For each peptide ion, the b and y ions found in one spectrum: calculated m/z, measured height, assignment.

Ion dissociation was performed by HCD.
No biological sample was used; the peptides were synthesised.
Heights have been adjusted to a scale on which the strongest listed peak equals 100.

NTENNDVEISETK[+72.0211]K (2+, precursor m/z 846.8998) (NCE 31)
147.113 76 y1
216.098 98 b2
345.140 69 b3
347.229 66 y2
448.277 70 y3
459.183 9 b4
577.319 18 y4
664.351 100 y5
688.253 22 b6
777.435 38 y6
787.322 18 b7
906.478 73 y7
1005.546 55 y8
1116.480 1 b10
1120.573 22 y9
1234.616 32 y10
1348.659 19 y11
1477.702 16 y12

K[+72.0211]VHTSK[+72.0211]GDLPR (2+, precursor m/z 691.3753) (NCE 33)
175.119 25 y1
272.172 17 y2
300.192 10 b2
385.256 60 y3
437.251 36 b3
538.298 10 b4
541.783 100 y9 2+
557.304 17 y5
591.317 8 y10 2+
625.330 3 b5
757.420 17 y6
825.446 5 b6
844.452 63 y7
945.500 96 y8
997.495 23 b8
1082.559 81 y9
1110.579 8 b9
1181.627 9 y10
1207.632 2 b10

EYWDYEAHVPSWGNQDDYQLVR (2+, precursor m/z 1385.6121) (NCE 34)
175.119 31 y1
293.113 9 b2
594.219 18 b4
678.393 54 y5
793.420 28 y6
1094.421 44 b8
1193.490 17 b9
1577.734 100 y13
1676.803 12 y14

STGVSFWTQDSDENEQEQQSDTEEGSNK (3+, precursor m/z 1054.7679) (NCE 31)
147.113 20 y1
189.087 10 b2
246.108 25 b3
261.156 21 y2
345.177 10 b4
348.188 10 y3
405.209 59 y4
432.209 8 b5
534.252 28 y5
611.763 6 y11 2+
663.294 13 y6
740.313 9 y13 2+
764.342 18 y7
765.357 27 b7
866.404 2 b8
879.369 21 y8
966.401 100 y9
994.463 9 b9
1084.920 5 y19 2+
1094.460 42 y10
1109.490 6 b10
1196.522 4 b11
1199.474 6 y21 2+
1222.518 19 y11
1292.513 3 y22 2+
1351.561 25 y12
1440.591 2 b13
1479.619 3 y13
1554.634 10 b14
1608.662 3 y14
1683.677 3 b15
1722.705 3 y15
1966.774 2 y17

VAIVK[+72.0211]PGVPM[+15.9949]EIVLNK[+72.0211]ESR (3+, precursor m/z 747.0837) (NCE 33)
171.113 86 b2
175.119 79 y1
262.151 22 y2
284.197 96 b3
383.265 18 b4
583.381 8 b5
705.353 30 y5
818.437 48 y6
917.505 100 y7
1030.589 33 y8
1159.632 87 y9

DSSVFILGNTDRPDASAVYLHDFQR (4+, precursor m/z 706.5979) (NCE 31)
175.119 64 y1
203.066 27 b2
290.098 48 b3
303.178 10 y2
351.670 57 y5 2+
389.167 18 b4
408.212 24 y6 2+
450.246 53 y3
489.743 28 y7 2+
536.235 23 b5
539.277 26 y8 2+
565.273 81 y4
574.796 4 y9 2+
649.319 14 b6
653.325 1 b12 2+
653.831 16 y11 2+
687.996 87 y18 3+
702.332 100 y5
725.691 84 y19 3+
759.870 2 y13 2+
762.403 4 b7
763.385 39 y20 3+
812.408 53 y21 3+
815.416 47 y6
819.425 1 b8
837.921 20 y14 2+
845.431 10 y22 3+
895.434 2 y15 2+
903.452 7 y24 3+
923.453 1 b18 2+
945.958 18 y16 2+
978.479 71 y7
1002.980 22 y17 2+
1004.984 3 b19 2+
1031.490 67 y18 2+
1077.548 16 y8
1088.032 96 y19 2+
1144.575 20 y20 2+
1148.585 2 y9
1218.109 4 y21 2+
1306.654 8 y11
1518.734 4 y13

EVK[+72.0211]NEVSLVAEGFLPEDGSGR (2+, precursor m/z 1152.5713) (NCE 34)
175.119 67 y1
229.118 6 b2
376.194 80 y4
429.234 18 b3
491.221 5 y5
543.277 13 b4
672.320 11 b5
717.316 100 y7
830.400 20 y8
977.469 8 y9
1034.490 42 y10
1163.533 27 y11
1234.570 59 y12
1333.638 51 y13
1446.722 15 y14
1533.754 36 y15
1632.823 14 y16

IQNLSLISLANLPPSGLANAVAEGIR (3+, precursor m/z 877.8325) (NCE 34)
175.119 10 y1
242.150 12 b2
273.156 1 y5 2+
345.224 9 y3
356.193 12 b3
469.277 4 b4
474.267 2 y4
545.304 10 y5
556.309 4 b5
627.844 9 y13 2+
644.373 10 y6
669.393 8 b6
676.370 100 y14 2+
715.410 5 y7
782.477 5 b7
829.453 12 y8
869.509 2 b8
900.490 14 y9
982.593 1 b9
1013.574 3 y10
1053.630 2 b10
1070.595 9 y11
1157.627 11 y12
1167.673 2 b11
1254.680 38 y13
1280.757 4 b12
1351.733 87 y14
1578.860 2 y16

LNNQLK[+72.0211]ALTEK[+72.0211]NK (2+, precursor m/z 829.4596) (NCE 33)
147.113 11 y1
228.134 33 b2
261.156 24 y2
342.177 18 b3
461.272 38 y3
470.236 27 b4
538.303 11 y8 2+
583.320 8 b5
590.314 22 y4
691.362 57 y5
783.436 3 b6
804.446 46 y6
875.483 100 y7
1075.599 91 y8
1188.683 53 y9
1316.742 10 y10
1430.785 9 y11

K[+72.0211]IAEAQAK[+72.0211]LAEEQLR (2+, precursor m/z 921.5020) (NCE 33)
175.119 27 y1
288.203 9 y2
314.207 47 b2
385.245 44 b3
416.262 18 y3
514.287 9 b4
545.304 18 y4
585.324 6 b5
674.347 26 y5
713.383 8 b6
745.384 53 y6
784.420 10 b7
858.468 53 y7
984.536 5 b8
1058.584 57 y8
1129.621 76 y9
1257.680 51 y10
1328.717 68 y11
1457.759 41 y12
1528.797 100 y13
1641.881 6 y14

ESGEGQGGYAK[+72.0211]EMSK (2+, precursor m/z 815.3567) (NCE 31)
147.113 89 y1
217.082 11 b2
234.145 33 y2
274.103 30 b3
365.185 52 y3
403.146 2 b4
460.167 3 b5
493.237 15 y8 2+
494.228 62 y4
694.344 20 y5
750.835 5 y14 2+
765.381 85 y6
928.444 23 y7
985.466 64 y8
1042.487 100 y9
1170.546 2 y10
1227.567 74 y11
1356.610 7 y12

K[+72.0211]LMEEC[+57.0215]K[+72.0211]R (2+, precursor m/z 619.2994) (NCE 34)
175.119 100 y1
314.207 43 b2
375.235 9 y2
445.248 30 b3
703.333 9 b5
924.391 13 y6